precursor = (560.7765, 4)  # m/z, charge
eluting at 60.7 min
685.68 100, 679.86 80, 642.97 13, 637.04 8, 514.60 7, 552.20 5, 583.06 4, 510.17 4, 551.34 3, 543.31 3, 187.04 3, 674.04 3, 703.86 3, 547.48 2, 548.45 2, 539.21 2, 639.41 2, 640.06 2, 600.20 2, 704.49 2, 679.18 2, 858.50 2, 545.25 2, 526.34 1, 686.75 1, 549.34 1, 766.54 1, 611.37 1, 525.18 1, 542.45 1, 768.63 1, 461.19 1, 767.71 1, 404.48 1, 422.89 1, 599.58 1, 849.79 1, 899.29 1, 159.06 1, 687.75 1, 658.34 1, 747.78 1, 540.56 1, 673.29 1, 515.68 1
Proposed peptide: SVQEVYQELIEDM[Oxidation]KNDRK
Confidence in the match: confident
Modified residues: oxidation on M13
Molecular formula: C94H154N26O35S
Share of listed intensity explained: 45%
Cleavages seen: 5 of 17
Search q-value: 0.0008
Observed mass: 2239.077 Da
Order taken from the database: S1-V2, E4-V5, Y6-Q7, E8-L9, I10-K18
Annotated peaks: 685.68 = y16^3; 642.97 = y15^3; 583.06 = y9^2; 543.31 = b5; 187.04 = b2; 703.86 = y11^2

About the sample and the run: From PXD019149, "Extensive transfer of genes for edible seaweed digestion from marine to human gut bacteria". Sample species: Bacteroides thetaiotaomicron. Sample details: strain: 3731. The protein sample was treated with trypsin for digestion. How were the spectra acquired? On LTQ Orbitrap Classic, using CID. Expect fragment mass errors of up to 0.5 m/z.